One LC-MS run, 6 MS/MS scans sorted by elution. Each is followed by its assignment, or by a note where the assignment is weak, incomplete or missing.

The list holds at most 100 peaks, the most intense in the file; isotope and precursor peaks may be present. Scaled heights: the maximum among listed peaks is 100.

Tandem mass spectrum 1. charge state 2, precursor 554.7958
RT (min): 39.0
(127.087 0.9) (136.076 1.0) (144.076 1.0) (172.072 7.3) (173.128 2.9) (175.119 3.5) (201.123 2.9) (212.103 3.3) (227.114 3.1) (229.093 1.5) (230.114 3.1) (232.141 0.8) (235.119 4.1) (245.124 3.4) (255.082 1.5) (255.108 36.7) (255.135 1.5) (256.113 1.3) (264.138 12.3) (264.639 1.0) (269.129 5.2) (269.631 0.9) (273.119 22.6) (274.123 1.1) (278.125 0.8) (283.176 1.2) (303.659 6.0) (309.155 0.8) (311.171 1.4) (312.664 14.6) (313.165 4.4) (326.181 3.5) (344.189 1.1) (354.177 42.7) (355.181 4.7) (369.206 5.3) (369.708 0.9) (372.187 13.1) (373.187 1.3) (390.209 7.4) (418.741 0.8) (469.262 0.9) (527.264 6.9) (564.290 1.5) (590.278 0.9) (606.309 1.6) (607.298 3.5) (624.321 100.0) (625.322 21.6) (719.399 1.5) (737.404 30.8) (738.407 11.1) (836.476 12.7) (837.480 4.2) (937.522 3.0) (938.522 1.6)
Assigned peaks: {"144.08": "a2", "172.07": "b2", "173.13": "int. TV-CO", "175.12": "y1", "201.12": "int. TV", "232.14": "y2", "235.12": "int. PH", "245.12": "a3", "255.11": "b3-H2O", "255.14": "y5-H2O++", "256.11": "b3-H2O iso1", "264.14": "y5++", "264.64": "y5++ iso1", "273.12": "b3", "274.12": "b3 iso1", "303.66": "y6-H2O++", "312.66": "y6++", "313.17": "y6++ iso1", "354.18": "b4-H2O", "355.18": "b4-H2O iso1", "369.21": "y7++", "369.71": "y7++ iso1", "372.19": "b4", "373.19": "b4 iso1", "390.21": "y4", "418.74": "y8++", "469.26": "y9++", "527.26": "y5", "606.31": "y6-H2O", "607.30": "y6-NH3", "624.32": "y6", "625.32": "y6 iso1", "719.40": "y7-H2O", "737.40": "y7", "738.41": "y7 iso1", "836.48": "y8", "837.48": "y8 iso1", "937.52": "y9", "938.52": "y9 iso1"}
Suggested sequence: (+43.01)-GATVLPHGTGR - 90%
Calculated mass: 1107.5785 Da
Cleavages seen: 8 of 10
Residues the ladder does not order: G1-A2, G8-T9

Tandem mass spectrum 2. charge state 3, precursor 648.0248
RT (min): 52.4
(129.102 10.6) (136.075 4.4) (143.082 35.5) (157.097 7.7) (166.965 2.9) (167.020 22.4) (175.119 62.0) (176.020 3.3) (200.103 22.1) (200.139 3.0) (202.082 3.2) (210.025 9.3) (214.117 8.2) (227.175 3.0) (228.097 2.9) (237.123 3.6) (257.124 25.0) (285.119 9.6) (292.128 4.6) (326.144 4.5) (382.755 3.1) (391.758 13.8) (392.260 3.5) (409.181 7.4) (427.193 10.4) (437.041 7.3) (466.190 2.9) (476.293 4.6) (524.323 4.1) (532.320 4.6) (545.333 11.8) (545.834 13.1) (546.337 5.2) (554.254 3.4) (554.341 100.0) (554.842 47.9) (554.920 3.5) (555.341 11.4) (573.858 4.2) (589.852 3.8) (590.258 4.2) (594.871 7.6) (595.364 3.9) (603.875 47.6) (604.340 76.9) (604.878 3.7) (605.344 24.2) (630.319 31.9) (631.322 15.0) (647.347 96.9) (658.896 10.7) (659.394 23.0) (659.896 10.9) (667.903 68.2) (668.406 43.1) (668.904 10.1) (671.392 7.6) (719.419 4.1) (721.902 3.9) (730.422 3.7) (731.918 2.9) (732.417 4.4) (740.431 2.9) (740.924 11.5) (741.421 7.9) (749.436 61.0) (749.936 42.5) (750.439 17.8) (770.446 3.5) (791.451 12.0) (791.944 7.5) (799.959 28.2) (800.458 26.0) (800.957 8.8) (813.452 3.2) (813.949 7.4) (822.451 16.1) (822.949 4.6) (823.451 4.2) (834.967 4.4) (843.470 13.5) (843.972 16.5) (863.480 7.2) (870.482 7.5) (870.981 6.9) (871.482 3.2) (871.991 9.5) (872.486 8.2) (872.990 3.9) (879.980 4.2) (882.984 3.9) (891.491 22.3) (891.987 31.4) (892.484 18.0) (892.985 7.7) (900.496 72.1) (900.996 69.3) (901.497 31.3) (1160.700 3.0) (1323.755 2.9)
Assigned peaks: {"136.08": "immonium Y", "143.08": "b1", "175.12": "y1", "200.10": "b2", "202.08": "int. GGS", "257.12": "b3", "292.13": "int. YQ", "326.14": "b4-H2O", "391.76": "y6++", "392.26": "y6++ iso1", "427.19": "b5-H2O", "545.33": "y9-H2O++", "545.83": "y9-H2O++ iso1", "546.34": "y9-H2O++ iso2", "554.34": "y9++", "554.84": "y9++ iso1", "555.34": "y9++ iso2", "590.26": "b6-H2O", "594.87": "y10-H2O++", "595.36": "y10-NH3++", "603.88": "y10++", "658.90": "y11-H2O++", "659.39": "y11-NH3++", "659.90": "y11-NH3++ iso1", "667.90": "y11++", "668.41": "y11++ iso1", "668.90": "y11++ iso2", "740.43": "y12-H2O++", "740.92": "y12-NH3++", "741.42": "y12-NH3++ iso1", "749.44": "y12++", "749.94": "y12++ iso1", "750.44": "y12++ iso2", "791.45": "y13-NH3++", "799.96": "y13++", "800.46": "y13++ iso1", "800.96": "y13++ iso2", "834.97": "y14-NH3++", "843.47": "y14++", "843.97": "y14++ iso1", "863.48": "y15-NH3++", "871.99": "y15++", "872.49": "y15++ iso1", "872.99": "y15++ iso2", "891.49": "y16-H2O++", "891.99": "y16-NH3++", "892.48": "y16-NH3++ iso1", "892.99": "y16-NH3++ iso2", "900.50": "y16++", "901.00": "y16++ iso1", "901.50": "y16++ iso2"}
Suggested sequence: (+43.01)-VGGSTYQVPVEVRPVRR - 90%
Calculated mass: 1941.0544 Da
Cleavages seen: 10 of 16
Residues the ladder does not order: P9-E11, V12-R16

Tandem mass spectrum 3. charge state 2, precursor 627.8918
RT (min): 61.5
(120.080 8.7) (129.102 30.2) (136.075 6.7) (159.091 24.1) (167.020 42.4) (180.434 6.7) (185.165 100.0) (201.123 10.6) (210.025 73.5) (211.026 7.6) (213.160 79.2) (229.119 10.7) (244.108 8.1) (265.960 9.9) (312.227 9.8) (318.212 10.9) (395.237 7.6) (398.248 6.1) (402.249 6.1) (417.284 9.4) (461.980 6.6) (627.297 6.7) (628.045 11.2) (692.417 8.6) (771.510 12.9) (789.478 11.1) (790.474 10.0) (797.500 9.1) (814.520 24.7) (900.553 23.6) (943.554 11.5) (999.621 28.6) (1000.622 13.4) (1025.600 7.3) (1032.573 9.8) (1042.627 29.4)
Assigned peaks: {"129.10": "y1-H2O", "185.17": "a2", "201.12": "int. VE-CO", "213.16": "b2", "229.12": "int. VE", "312.23": "b3", "318.21": "y2", "417.28": "y3", "797.50": "y7-NH3", "814.52": "y7", "943.55": "y8", "1025.60": "y9-NH3", "1042.63": "y9"}
Suggested sequence: VIVEGINLVK(+43.01)K - 90%
Calculated mass: 1253.7707 Da
Cleavages seen: 5 of 10
Residues the ladder does not order: V1-I2, G5-L8, K10-K11

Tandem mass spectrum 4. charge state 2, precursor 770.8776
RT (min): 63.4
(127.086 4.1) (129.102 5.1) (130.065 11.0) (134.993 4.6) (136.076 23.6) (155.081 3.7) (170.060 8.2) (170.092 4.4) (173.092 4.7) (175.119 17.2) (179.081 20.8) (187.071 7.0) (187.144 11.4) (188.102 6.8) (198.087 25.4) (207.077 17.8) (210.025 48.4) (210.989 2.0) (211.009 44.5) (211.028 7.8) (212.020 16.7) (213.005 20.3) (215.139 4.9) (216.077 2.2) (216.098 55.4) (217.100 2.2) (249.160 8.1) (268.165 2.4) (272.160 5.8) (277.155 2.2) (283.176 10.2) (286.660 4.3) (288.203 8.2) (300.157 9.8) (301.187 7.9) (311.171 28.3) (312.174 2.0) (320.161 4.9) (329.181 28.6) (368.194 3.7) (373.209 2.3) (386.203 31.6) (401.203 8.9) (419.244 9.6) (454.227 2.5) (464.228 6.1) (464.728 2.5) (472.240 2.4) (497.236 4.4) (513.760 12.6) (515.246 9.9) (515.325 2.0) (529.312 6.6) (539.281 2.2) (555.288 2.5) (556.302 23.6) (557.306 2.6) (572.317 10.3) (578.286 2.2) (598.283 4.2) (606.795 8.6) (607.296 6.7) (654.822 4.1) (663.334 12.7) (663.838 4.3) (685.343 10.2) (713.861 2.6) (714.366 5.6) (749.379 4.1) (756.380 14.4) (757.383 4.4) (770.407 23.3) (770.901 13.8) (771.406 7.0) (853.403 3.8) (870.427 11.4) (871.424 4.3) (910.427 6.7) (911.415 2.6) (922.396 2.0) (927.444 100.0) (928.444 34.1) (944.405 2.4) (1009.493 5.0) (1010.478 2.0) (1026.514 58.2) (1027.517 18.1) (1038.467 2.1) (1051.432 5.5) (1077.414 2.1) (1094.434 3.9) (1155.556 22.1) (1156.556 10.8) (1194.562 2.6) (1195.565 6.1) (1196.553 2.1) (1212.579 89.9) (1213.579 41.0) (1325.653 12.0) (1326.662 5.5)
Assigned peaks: {"175.12": "y1", "187.07": "int. GE", "187.14": "int. TL-CO", "188.10": "a2", "198.09": "b2-H2O", "215.14": "int. TL", "216.10": "b2", "217.10": "b2 iso1", "272.16": "int. TLG", "288.20": "y2", "300.16": "int. LGE", "301.19": "a3", "311.17": "b3-H2O", "312.17": "b3-H2O iso1", "329.18": "b3", "368.19": "b4-H2O", "386.20": "b4", "401.20": "int. TLGE", "419.24": "y3", "464.23": "y8++", "464.73": "y8++ iso1", "497.24": "b5-H2O", "513.76": "y9++", "515.25": "b5", "539.28": "y4-NH3", "556.30": "y4", "557.31": "y4 iso1", "578.29": "y10++", "598.28": "y11-NH3++", "606.80": "y11++", "607.30": "y11++ iso1", "654.82": "y12-NH3++", "663.33": "y12++", "663.84": "y12++ iso1", "685.34": "y5", "713.86": "y13++", "756.38": "y6", "757.38": "y6 iso1", "853.40": "y7-NH3", "870.43": "y7", "871.42": "y7 iso1", "910.43": "y8-NH3", "927.44": "y8", "928.44": "y8 iso1", "1009.49": "y9-NH3", "1026.51": "y9", "1027.52": "y9 iso1", "1155.56": "y10", "1156.56": "y10 iso1", "1194.56": "y11-H2O", "1212.58": "y11", "1213.58": "y11 iso1", "1325.65": "y12", "1326.66": "y12 iso1"}
Suggested sequence: (+43.01)-ATLGEVGNAEHMLR - 80%

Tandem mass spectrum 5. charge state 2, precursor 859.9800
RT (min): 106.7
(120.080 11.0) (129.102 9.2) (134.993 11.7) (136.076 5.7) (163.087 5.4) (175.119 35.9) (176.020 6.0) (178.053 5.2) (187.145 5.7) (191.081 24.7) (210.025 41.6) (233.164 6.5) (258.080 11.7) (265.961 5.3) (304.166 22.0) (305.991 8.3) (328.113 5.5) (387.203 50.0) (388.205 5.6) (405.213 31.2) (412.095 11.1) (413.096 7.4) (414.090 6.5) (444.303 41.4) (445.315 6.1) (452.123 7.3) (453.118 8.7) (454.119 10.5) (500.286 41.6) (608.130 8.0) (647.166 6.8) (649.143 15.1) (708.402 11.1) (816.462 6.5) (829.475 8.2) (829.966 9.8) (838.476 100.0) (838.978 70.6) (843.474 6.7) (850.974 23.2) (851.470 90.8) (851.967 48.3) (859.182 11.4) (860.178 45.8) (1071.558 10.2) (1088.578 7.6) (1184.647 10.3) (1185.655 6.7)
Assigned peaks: {"120.08": "immonium F", "163.09": "a1", "175.12": "y1", "191.08": "b1", "304.17": "b2", "387.20": "b3-H2O", "388.21": "b3-H2O iso1", "405.21": "b3", "444.30": "y3", "500.29": "b4-H2O", "708.40": "y12++", "843.47": "y7-NH3", "850.97": "precursor-H2O++", "851.47": "precursor-NH3++", "851.97": "precursor-NH3++ iso1", "1071.56": "y9-NH3", "1088.58": "y9", "1184.65": "y10-NH3", "1185.66": "y10-NH3 iso1"}
Suggested sequence: (+43.01)-FITIINNTLSDIRR - 40%

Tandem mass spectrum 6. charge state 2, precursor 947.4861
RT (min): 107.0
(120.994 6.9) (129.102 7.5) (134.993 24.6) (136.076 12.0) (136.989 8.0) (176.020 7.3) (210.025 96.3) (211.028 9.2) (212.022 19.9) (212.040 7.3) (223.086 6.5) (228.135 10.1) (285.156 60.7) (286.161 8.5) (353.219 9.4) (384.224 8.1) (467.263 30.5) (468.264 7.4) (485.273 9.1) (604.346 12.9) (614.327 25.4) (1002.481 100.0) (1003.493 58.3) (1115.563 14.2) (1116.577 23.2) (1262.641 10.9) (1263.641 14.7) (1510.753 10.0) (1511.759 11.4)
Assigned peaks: {"228.14": "b2", "285.16": "b3", "286.16": "b3 iso1", "384.22": "b4", "467.26": "b5-H2O", "468.26": "b5-H2O iso1", "485.27": "b5", "604.35": "y6", "614.33": "b6-H2O", "1002.48": "y10", "1115.56": "y11", "1262.64": "y12", "1263.64": "y12 iso1", "1510.75": "y14", "1511.76": "y14 iso1"}
Suggested sequence: (+43.01)-ALGVTFFLPEGDAISASR - 40%

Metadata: The proteins underwent trypsin digestion. Tandem mass spectra were obtained on Q Exactive Plus.